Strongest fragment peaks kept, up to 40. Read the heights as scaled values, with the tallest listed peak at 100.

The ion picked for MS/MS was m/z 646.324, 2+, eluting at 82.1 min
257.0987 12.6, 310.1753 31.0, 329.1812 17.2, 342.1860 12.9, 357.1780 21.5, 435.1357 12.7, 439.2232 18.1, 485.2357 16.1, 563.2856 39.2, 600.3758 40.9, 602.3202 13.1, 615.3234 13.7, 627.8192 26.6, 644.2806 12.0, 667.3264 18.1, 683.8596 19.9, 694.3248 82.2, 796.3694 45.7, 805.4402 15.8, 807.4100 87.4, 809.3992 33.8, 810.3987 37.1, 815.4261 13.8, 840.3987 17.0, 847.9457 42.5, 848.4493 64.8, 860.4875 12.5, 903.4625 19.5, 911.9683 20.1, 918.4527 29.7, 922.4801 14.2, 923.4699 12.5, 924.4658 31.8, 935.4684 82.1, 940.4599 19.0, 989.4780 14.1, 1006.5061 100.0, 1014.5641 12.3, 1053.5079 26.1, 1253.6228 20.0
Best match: DGLAQLMC[+71.0371]ELK [99%]
Monoisotopic mass: 1290.6312 Da
Cleavages seen: 5 of 10
Species: Homo sapiens
Stretches of unproven order: D1-L3, C8-K11
Peak annotations:
563.2856: y4
694.3248: y5
807.4100: y6
935.4684: y7
1006.5061: y8
357.1780: b4
485.2357: b5
989.4780: y8-NH3
435.1357: internal MC[+71.0371]E
Apparently also in the isolation window: LQSQLLSLEKEVEEYK [z=3] - y2 310.1753, b3 329.1812, y5 667.3264, y6 796.3694, y7 924.4658, y8 1053.5079, y10 1253.6228

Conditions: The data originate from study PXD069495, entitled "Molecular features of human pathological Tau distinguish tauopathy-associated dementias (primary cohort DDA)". Organism of origin: Homo sapiens. Conditions of this sample: material: cerebral cortex; clinical group: Alzheimer disease; extract: sarkosyl-insoluble fraction. The protease used was trypsin. Acquired on timsTOF Pro.